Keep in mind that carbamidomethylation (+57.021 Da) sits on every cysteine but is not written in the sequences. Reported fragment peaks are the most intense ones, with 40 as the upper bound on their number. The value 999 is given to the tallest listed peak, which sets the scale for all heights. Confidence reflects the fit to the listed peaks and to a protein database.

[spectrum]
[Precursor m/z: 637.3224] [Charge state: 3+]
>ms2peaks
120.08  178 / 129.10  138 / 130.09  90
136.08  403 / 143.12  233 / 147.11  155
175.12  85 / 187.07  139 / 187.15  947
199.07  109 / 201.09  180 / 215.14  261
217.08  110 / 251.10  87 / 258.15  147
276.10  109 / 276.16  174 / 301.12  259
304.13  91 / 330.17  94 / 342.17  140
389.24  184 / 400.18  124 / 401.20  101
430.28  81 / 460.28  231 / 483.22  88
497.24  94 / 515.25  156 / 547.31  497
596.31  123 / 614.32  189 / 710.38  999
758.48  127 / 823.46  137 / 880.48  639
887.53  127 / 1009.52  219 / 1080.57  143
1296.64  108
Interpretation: TIDANVSEAEGIYSALEK [very high]
Modifications: none | Chemical formula: C82H132N20O32 | Calculated mass: 1908.9317 Da | Bonds covered: 15 of 17 | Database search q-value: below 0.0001 | Measured neutral mass: 1908.945 Da
Ions assigned:
y1-H2O+	129.10
y1-NH3+	130.09
imm(Y)	136.08
y1+	147.11
int. DA	187.07
a2+	187.15
int. SE-H2O	199.07
int. EA	201.09
b2+	215.14
int. SE	217.08
int. YS	251.10
y2-H2O+	258.15
y2+	276.16
int. DAN	301.12
b3+	330.17
y3+	389.24
int. DANV	400.18
b4+	401.20
y4+	460.28
b5-H2O+	497.24
b5+	515.25
y5+	547.31
b6-H2O+	596.31
b6+	614.32
y6+	710.38
y7+	823.46
y8+	880.48
y9+	1009.52
y10+	1080.57
y12+	1296.64

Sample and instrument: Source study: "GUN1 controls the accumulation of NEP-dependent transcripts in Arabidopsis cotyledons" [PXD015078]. Species of origin: Arabidopsis thaliana. Digestion protease: trypsin. Instrument of acquisition: Q Exactive.